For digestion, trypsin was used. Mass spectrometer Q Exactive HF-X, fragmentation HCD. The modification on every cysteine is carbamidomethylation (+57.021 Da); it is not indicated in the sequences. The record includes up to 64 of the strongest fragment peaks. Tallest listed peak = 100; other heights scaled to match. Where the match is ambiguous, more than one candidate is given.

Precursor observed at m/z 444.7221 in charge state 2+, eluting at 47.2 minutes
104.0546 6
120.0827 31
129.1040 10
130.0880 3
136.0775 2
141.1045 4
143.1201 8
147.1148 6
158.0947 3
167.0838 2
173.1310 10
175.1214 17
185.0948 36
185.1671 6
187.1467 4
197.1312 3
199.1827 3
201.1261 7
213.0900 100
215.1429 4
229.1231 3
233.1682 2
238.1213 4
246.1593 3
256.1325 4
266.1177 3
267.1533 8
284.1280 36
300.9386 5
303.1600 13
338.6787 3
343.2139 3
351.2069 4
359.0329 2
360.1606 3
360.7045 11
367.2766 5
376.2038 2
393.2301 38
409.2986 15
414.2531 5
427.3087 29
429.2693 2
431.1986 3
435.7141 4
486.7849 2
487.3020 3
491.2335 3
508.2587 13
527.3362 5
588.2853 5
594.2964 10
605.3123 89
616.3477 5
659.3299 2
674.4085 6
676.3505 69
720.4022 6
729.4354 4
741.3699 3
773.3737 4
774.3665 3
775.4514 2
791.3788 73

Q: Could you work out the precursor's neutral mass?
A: 887.430 Da, calculated as (m/z − 1.00728) × 2.

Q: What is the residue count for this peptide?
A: Peptide length = 8 residues.

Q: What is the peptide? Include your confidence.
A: PDAPDFAR - 99%

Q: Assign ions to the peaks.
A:
175.1214: y1 +R
246.1593: y2 +A
393.2301: y3 +F
508.2587: y4 +D
605.3123: y5 +P
303.1600: y5++
676.3505: y6 +A
338.6787: y6++
791.3788: y7 +D
213.0900: b2 +PD
284.1280: b3 +A
158.0947: y1-NH3
376.2038: y3-NH3
491.2335: y4-NH3
588.2853: y5-NH3
659.3299: y6-NH3
773.3737: y7-H2O
266.1177: b3-H2O
185.0948: a2
256.1325: a3
435.7141: p-H2O++
360.1606: PDF internal
431.1986: APDF internal
120.0827: immonium F

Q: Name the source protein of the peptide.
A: 3-keto-disaccharide hydrolase domain-containing protein (MX635_00625, A0AAW8R6H9, Carnobacterium divergens), residues 64 to 71 (shared; other genes: 3).